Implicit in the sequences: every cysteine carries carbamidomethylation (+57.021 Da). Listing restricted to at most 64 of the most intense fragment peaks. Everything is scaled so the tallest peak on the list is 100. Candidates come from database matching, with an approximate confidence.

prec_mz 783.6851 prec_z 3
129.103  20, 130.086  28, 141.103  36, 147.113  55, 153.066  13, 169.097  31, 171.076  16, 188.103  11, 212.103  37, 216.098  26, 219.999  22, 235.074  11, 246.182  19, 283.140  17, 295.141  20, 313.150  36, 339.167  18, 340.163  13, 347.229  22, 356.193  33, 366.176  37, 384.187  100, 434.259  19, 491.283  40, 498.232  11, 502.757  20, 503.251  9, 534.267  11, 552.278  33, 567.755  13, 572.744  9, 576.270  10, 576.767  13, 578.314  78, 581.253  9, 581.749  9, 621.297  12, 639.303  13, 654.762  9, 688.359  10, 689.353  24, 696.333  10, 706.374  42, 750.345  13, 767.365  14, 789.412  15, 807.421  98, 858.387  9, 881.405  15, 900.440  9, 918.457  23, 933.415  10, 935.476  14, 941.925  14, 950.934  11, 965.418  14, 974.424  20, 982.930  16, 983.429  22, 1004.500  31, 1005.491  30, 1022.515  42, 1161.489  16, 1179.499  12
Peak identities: nothing assigned
Interpretation: no confident match

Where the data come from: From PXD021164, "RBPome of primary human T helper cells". The material is from Homo sapiens. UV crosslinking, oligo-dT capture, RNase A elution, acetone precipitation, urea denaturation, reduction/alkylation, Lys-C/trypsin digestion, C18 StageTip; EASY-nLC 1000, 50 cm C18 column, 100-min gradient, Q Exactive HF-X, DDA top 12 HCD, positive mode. The sample was digested using trypsin. Which fragmentation method? HCD.